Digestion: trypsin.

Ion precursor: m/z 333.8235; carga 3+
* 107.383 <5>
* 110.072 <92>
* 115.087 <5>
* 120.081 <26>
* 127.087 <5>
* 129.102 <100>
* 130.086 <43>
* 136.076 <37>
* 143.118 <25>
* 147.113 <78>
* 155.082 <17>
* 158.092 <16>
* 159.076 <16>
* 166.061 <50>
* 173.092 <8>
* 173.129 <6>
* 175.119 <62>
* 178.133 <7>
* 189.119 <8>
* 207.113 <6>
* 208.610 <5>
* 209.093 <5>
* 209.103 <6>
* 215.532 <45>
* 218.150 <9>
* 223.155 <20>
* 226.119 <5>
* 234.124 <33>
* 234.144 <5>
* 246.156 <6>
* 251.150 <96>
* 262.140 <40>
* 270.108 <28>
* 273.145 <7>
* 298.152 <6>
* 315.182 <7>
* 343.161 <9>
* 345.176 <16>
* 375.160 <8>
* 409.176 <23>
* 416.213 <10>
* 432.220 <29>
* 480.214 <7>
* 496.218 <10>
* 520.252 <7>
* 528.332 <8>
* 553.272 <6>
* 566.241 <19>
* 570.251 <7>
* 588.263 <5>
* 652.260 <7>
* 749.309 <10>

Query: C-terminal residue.
Lysine (K).

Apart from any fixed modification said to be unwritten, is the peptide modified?
Yes, the following: oxidation on M7.

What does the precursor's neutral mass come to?
It comes to 998.449 Da, via (m/z − 1.00728) × 3.

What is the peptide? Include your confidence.
IHPGDAM[Oxidation]DK
Confidence in the match: almost certain, 99%

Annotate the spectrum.
110.072 Imm-H; 129.102 y1-H2O; 130.086 y1-NH3; 147.113 y1; 223.155 a2; 251.150 b2; 262.140 y2; 270.108 internal PGD; 343.161 y7-CH4SO++; 345.176 y3-CH4SO; 375.160 y7++; 409.176 y3; 416.213 y4-CH4SO; 480.214 y4; 520.252 b5; 588.263 y6-CH4SO; 652.260 y6; 749.309 y7

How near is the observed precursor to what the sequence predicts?
Calculated m/z 333.8237 implies an error of -0.5 ppm.